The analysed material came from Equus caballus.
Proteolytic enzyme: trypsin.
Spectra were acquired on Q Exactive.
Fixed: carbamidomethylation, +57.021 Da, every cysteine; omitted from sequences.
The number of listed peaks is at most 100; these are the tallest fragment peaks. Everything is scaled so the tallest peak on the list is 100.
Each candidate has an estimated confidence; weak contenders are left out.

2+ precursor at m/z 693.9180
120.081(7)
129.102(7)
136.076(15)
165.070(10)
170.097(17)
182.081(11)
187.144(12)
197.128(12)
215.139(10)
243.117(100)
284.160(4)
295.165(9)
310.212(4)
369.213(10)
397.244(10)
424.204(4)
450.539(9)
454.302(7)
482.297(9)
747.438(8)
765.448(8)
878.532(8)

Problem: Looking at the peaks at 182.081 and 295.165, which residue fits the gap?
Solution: Taking the difference yields 113.084, in agreement with leucine or isoleucine (L/I), residue mass 113.084.

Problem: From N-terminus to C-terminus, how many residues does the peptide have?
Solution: The peptide is 13 residues long.

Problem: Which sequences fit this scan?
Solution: LPTGLPVSLLTLY 98%

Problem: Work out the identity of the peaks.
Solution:
  136.076 imm Y
  182.081 y1
  369.213 b4
  397.244 internal-LPVS
  482.297 b5
  295.165 y2
  747.438 b8-H2O
  878.532 b9
  765.448 b8
  454.302 a5
  310.212 internal-LPV
  284.160 internal-PVS

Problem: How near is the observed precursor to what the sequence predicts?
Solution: The error is +3.2 ppm relative to the theoretical m/z of 693.9158.

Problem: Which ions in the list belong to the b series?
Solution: b4, b5, b8 and b9.

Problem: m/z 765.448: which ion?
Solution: m/z 765.448 corresponds to b8, i.e. the first 8 residues (LPTGLPVS), charge 1+.